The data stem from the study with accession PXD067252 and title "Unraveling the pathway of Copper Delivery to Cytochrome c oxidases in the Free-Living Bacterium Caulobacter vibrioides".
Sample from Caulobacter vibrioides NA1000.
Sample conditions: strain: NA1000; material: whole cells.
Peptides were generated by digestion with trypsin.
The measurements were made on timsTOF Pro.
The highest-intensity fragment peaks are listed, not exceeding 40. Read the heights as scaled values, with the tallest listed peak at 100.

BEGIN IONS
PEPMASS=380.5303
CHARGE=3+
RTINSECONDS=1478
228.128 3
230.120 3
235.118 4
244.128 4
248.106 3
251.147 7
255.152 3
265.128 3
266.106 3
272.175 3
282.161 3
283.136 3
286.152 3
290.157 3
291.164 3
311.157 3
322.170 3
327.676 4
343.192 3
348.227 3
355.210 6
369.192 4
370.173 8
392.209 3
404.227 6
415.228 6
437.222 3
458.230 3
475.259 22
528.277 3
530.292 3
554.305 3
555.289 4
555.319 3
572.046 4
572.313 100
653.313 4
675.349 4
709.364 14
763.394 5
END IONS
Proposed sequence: MWLHPATQR
Confidence in the match: high, 99%
Alternatives: nothing close
Chemical formula: C51H78N16O12S | Precursor mass error: -1.3 ppm | Explained intensity: 58% | Bonds covered: 4 of 8 | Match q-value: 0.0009 | Organism: Caulobacter vibrioides | Observed mass: 1138.569 Da
Labelled peaks: 235.118 (internal-HP); 286.152 (y2-17); 404.227 (y3); 458.230 (y4-17); 475.259 (y4); 554.305 (y5-18); 555.289 (y5-17); 572.313 (y5); 709.364 (y6)